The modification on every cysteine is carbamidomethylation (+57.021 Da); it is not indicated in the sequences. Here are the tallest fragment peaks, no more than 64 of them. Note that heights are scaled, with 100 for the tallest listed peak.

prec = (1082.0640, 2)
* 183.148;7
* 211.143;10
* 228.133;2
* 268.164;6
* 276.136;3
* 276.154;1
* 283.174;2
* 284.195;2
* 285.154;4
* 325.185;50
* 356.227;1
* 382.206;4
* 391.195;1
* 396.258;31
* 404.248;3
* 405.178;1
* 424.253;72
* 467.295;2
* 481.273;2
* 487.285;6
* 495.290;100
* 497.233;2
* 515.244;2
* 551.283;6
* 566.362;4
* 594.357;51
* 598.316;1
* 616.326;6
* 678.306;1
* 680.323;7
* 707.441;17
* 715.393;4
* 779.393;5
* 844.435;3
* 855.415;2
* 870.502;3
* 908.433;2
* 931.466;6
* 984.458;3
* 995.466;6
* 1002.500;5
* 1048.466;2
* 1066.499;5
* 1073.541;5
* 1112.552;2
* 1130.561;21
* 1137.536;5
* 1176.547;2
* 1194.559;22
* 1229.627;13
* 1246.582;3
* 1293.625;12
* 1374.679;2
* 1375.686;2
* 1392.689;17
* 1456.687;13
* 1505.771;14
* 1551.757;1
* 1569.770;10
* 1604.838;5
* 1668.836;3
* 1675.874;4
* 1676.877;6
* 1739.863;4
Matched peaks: [(276.15, "y2+ +EK"), (404.25, "y3+ +K"), (551.28, "y4+ +M[Oxidation]"), (680.32, "y5+ +E"), (779.39, "y6+ +V"), (908.43, "y7+ +E"), (995.47, "y8+ +S"), (1066.50, "y9+ +A"), (1137.54, "y10+ +A"), (1194.56, "y11+ +G"), (1293.63, "y12+ +V"), (1456.69, "y13+ +Y"), (1569.77, "y14+ +L"), (1668.84, "y15+ +V"), (1739.86, "y16+ +A"), (211.14, "b2+ +[Delta:H(2)C(2)]-LA"), (268.16, "b3+ +G"), (325.19, "b4+ +G"), (424.25, "b5+ +V"), (495.29, "b6+ +A"), (594.36, "b7+ +V"), (707.44, "b8+ +L"), (870.50, "b9+ +Y"), (487.29, "y4-CH4SO+"), (616.33, "y5-CH4SO+"), (715.39, "y6-CH4SO+"), (844.44, "y7-CH4SO+"), (931.47, "y8-CH4SO+"), (1002.50, "y9-CH4SO+"), (1073.54, "y10-CH4SO+"), (1130.56, "y11-CH4SO+"), (1176.55, "y11-H2O+"), (1229.63, "y12-CH4SO+"), (1392.69, "y13-CH4SO+"), (1505.77, "y14-CH4SO+"), (1551.76, "y14-H2O+"), (1604.84, "y15-CH4SO+"), (1675.87, "y16-CH4SO+"), (183.15, "a2+"), (396.26, "a5+"), (467.30, "a6+"), (566.36, "a7+"), (228.13, "internal GVA"), (276.14, "internal M[Oxidation]K"), (284.20, "internal AVL"), (285.15, "internal AGGV"), (391.20, "internal YVGA"), (405.18, "internal EM[Oxidation]K"), (1676.88, "y16-CH4SO+ isotope")]
Rank 1: [Delta:H(2)C(2)]-LAGGVAVLYVGAASEVEM[Oxidation]KEK - probable, 90%
Modifications: an acetaldehyde adduct on the N-terminus and oxidation on M18; Precursor mass error: -7.3 ppm; Share of listed intensity explained: 95%; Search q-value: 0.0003; Protein match: Chaperonin GroEL (groEL, A5FIV1); Residues: 372-392; Species: Flavobacterium johnsoniae; Measured neutral mass: 2162.113 Da; Stretches of unproven order: L1-A2, E20-K21

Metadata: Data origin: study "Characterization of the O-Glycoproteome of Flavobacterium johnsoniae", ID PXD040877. Sampled organism(s): Flavobacterium johnsoniae UW101. The sample: strain: UW101; material: soluble fraction; extract: SDS-PAGE gel bands, trypsin digest. The proteins underwent trypsin digestion. The data come from Orbitrap Fusion Lumos.